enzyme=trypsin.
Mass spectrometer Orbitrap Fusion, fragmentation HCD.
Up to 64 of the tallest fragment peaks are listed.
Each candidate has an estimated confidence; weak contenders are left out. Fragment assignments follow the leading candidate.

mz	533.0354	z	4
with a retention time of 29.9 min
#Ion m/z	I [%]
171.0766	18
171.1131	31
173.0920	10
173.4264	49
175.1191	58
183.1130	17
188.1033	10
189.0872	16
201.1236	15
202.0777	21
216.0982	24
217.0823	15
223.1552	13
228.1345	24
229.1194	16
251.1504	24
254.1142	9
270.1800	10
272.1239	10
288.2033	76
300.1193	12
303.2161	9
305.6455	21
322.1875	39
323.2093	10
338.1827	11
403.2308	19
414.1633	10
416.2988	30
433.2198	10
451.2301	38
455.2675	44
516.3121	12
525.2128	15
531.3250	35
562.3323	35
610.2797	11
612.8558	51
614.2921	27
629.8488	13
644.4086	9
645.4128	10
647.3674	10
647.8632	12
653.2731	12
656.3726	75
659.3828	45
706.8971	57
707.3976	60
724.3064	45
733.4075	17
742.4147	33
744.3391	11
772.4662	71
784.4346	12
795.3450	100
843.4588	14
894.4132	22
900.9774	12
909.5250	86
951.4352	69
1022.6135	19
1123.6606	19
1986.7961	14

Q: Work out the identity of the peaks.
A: int. TS-H2O 171.0766; int. TA 173.0920; y(1) 175.1191; int. NT-CO 188.1033; int. TS 189.0872; int. NT 216.0982; int. TD 217.0823; int. LH-CO 223.1552; b(2) 228.1345; int. LH 251.1504; y(2) 303.2161; y(3) 416.2988; y(7) 2+ 455.2675; y(9) 2+ 562.3323; y(10) 2+ 612.8558; y(11)-H2O 2+ 647.3674; y(11)-NH3 2+ 647.8632; y(11) 2+ 656.3726; y(5) 659.3828; y(12) 2+ 706.8971; y(12) 2+ isotope 707.3976; y(13)-H2O 2+ 733.4075; y(13) 2+ 742.4147; y(6) 772.4662; y(15) 2+ 843.4588; y(16) 2+ 900.9774; y(7) 909.5250; y(8) 1022.6135; y(9) 1123.6606

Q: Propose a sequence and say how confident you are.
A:
- INTDTTATSTTLHINEIKR [99%]

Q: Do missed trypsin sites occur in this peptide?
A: 1 altogether: after K18.

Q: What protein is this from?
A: Titin isoform X1 (ttn.2, A0A1S3PNJ9, Salmo salar), residues 19558 to 19576 (shared; other genes: 1).